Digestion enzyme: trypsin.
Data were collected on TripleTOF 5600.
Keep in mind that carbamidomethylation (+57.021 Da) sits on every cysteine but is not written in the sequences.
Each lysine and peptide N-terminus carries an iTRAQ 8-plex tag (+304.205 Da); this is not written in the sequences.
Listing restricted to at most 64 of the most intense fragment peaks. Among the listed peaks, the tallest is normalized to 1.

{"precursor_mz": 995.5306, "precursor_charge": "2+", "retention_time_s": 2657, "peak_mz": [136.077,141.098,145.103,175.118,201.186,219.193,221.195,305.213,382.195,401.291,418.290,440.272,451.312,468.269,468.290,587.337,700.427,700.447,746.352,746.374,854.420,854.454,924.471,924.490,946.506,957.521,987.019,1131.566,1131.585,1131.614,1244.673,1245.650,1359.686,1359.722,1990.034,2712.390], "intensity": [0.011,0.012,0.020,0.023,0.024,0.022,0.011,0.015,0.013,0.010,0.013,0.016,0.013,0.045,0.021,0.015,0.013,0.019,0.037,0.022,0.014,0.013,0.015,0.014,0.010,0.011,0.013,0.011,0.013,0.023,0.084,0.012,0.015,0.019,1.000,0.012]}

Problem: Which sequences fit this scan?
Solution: YYDLSSQEIGELIR
Posterior probability: 99%

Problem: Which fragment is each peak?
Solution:
136.077 → imm Y
175.118 → y1
305.213 → whole tag
401.291 → y3
468.269 → b1
700.427 → y6
746.374 → b3
957.521 → y8
987.019 → prec-NH3++
1131.614 → y10
1244.673 → y11
1359.722 → y12
1990.034 → prec